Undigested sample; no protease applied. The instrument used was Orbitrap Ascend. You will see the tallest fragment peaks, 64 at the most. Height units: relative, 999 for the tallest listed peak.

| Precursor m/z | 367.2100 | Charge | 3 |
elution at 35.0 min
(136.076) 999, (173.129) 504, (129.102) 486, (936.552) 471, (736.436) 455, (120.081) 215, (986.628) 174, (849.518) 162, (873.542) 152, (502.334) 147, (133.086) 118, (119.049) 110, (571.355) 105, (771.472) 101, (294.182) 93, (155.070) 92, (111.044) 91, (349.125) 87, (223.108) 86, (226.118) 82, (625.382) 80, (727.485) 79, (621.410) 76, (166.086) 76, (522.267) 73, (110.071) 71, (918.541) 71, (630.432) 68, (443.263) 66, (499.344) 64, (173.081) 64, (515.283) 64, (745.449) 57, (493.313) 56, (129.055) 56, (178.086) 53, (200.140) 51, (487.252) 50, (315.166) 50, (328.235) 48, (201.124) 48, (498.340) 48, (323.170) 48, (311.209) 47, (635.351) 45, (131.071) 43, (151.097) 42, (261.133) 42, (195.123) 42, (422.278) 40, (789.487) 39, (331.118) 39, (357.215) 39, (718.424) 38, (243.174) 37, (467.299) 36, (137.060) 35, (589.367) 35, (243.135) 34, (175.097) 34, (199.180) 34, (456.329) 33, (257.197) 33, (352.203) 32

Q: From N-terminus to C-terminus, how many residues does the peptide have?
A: Residue count: 9.

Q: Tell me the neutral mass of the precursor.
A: 1098.608 Da, from (m/z − 1.00728) × 3.

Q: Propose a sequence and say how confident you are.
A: YSIDKAKKF (99%)

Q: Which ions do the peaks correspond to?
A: 120.081 Imm-F; 136.076 Imm-Y; 166.086 y(1); 173.129 internal SI-CO; 200.140 internal KA; 201.124 internal SI; 223.108 a(2); 257.197 internal KK; 294.182 y(2); 311.209 y(5) 2+; 315.166 internal DKA; 328.235 internal KAK; 357.215 internal IDK; 422.278 y(3); 443.263 internal DKAK; 456.329 internal KAKK; 493.313 y(4); 621.410 y(5); 718.424 y(6)-H2O; 736.436 y(6); 849.518 y(7); 918.541 y(8)-H2O; 936.552 y(8)

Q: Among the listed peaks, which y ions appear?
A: y1, y2, y3, y4, y5, y6, y7 and y8.

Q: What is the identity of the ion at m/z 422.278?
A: For m/z 422.278, the assignment is y(3): the last 3 residues (KKF), charge 1+.

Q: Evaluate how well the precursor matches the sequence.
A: The theoretical value, m/z 367.2097, yields a relative error of +0.7 ppm.

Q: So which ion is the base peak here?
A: Ion Imm-Y is the peak at m/z 136.076: the immonium ion of tyrosine.